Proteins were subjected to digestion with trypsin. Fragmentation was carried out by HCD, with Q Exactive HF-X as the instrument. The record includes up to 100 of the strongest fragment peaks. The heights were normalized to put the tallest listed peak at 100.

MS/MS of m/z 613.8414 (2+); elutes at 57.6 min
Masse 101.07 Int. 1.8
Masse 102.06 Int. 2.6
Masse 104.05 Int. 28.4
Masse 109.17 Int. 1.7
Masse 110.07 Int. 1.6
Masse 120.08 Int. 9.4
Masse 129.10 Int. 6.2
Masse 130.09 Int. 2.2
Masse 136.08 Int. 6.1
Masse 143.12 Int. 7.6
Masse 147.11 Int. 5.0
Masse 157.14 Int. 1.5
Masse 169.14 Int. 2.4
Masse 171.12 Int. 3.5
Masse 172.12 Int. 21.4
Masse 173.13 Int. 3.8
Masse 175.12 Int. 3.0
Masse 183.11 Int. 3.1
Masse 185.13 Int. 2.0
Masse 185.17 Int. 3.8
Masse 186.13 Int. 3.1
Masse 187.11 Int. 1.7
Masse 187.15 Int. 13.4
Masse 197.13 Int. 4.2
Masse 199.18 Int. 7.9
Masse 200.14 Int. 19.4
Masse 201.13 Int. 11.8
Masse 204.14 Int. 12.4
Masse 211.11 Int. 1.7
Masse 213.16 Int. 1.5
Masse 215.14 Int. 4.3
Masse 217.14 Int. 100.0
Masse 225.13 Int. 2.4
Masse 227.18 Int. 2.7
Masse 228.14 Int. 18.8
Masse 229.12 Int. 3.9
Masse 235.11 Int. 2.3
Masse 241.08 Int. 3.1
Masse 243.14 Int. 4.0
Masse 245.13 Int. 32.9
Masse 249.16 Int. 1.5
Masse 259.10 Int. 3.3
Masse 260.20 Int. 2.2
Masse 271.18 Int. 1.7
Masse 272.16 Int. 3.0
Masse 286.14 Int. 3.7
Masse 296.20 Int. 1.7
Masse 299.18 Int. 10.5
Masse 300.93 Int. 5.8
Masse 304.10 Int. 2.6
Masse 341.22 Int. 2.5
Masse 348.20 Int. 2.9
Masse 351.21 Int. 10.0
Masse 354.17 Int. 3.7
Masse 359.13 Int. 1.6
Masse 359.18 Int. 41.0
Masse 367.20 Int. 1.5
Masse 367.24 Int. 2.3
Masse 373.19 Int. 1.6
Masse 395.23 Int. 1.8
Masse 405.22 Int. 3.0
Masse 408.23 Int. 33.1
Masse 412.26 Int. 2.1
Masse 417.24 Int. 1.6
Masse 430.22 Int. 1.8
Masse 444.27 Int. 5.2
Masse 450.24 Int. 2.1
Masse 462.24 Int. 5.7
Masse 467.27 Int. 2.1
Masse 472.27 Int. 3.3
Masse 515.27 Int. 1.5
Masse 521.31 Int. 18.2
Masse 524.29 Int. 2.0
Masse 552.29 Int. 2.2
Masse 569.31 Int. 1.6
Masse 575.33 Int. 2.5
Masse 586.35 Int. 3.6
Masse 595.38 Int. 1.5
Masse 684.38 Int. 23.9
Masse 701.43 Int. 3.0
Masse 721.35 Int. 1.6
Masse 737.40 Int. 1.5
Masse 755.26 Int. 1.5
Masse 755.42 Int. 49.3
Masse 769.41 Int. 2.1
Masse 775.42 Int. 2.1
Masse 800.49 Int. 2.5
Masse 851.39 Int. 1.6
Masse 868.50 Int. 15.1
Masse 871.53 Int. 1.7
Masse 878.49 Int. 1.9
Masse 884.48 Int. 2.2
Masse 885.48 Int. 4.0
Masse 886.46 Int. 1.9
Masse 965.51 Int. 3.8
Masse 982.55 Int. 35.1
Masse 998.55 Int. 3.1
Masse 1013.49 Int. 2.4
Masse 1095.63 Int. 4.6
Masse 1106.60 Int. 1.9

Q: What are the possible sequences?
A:
1. MLNIAYIGFGK	almost certain

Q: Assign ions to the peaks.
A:
imm(M)	104.05
imm(F)	120.08
y1-H2O	129.10
y1-NH3	130.09
imm(Y)	136.08
int. IG-CO	143.12
y1	147.11
int. IA-CO	157.14
int. IG	171.12
int. IA	185.13
y2-H2O	186.13
y2-NH3	187.11
int. LN-CO	200.14
y2	204.14
a2	217.14
int. LN	228.14
int. AY	235.11
b2	245.13
int. NIA	299.18
int. LNI	341.22
int. IAY	348.20
y3	351.21
b3	359.18
int. AYIG	405.22
y4	408.23
int. LNIA	412.26
a4	444.27
int. NIAY	462.24
b4	472.27
y5	521.31
y6	684.38
y7	755.42
y8	868.50
y9-NH3	965.51
y9	982.55
y10	1095.63